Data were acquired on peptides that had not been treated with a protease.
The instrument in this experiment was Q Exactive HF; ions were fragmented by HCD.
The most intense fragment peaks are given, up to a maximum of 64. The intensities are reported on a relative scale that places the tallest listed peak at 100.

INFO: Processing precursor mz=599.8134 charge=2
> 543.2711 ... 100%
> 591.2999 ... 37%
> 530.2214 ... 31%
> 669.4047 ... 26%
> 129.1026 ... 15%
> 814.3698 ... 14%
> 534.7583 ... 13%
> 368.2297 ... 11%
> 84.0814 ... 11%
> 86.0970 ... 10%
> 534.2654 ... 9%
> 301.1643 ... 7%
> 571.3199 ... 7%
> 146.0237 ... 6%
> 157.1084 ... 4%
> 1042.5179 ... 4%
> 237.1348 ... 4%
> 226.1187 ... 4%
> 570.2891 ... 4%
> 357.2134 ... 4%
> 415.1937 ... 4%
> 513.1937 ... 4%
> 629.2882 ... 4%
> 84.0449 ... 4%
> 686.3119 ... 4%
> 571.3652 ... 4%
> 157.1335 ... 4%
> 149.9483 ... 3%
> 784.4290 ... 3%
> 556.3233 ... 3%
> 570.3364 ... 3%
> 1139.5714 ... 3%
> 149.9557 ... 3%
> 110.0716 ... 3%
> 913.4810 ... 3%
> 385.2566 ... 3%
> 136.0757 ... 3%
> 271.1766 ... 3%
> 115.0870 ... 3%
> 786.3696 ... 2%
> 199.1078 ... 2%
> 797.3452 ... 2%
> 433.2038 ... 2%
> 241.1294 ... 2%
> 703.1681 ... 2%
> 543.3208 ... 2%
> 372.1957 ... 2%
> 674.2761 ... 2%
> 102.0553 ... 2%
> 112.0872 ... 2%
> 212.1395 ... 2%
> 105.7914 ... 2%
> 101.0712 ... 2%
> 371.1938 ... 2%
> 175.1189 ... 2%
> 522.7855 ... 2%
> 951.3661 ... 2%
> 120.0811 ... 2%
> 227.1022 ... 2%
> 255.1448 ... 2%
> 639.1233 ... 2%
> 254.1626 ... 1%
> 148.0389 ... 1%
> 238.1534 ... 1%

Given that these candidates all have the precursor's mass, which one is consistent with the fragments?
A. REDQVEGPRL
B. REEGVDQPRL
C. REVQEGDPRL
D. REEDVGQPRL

Answer: D
b and y ion matches: 6 for A, 8 for B, 5 for C and 12 for D.

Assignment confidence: confident, 99%
Explained peaks: 84.0449 (E-18 immonium), 86.0970 (L/I immonium), 101.0712 (Q immonium), 102.0553 (E immonium), 112.0872 (R-17 immonium), 226.1187 (internal QP), 254.1626 (internal PR), 271.1766 (y2-17), 368.2297 (y3-17), 385.2566 (y3), 415.1937 (b3), 513.1937 (b4-17), 530.2214 (b4), 534.2654 (b9^2), 570.3364 (y5), 591.2999 (prec-17^2), 629.2882 (b5), 669.4047 (y6), 686.3119 (b6), 784.4290 (y7), 786.3696 (a7), 797.3452 (b7-17), 814.3698 (b7), 913.4810 (y8), 1042.5179 (y9)